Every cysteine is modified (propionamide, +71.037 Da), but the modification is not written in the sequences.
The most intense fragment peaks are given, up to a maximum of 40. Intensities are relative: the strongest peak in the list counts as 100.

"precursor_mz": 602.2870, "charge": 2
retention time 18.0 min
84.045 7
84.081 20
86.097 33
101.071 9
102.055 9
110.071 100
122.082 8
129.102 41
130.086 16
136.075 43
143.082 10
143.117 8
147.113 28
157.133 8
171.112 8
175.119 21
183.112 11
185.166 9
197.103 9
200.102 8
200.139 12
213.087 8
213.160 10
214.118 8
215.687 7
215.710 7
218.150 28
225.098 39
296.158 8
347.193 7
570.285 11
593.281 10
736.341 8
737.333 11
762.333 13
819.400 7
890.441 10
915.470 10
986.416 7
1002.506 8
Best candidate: HSLDSM[+15.9949]VAEAK (prob. 90%)
Modified residues: oxidation on M6 | Calculated monoisotopic mass: 1202.5601 Da | Matched intensity: 63% | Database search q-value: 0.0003 | Measured neutral mass: 1202.559 Da
Fragment matches: imm(H) at 110.071 | y1-18 at 129.102 | b2 at 225.098 | imm(L/I) at 86.097 | y2 at 218.150 | y1 at 147.113 | imm(K-17) at 84.081 | y1-17 at 130.086 | y2-18 at 200.139 | precursor-64^2 at 570.285 | precursor-18^2 at 593.281 | a2 at 197.103 | imm(E) at 102.055 | y10-64 at 1002.506 | int. VA at 171.112 | int. VA-28 at 143.117 | imm(E-18) at 84.045 | y3 at 347.193 | b9 at 986.416

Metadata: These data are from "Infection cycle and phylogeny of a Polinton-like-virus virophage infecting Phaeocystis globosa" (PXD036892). Sample details: method: Q Exactive HF. Cleaved with trypsin. The fragments were produced by HCD.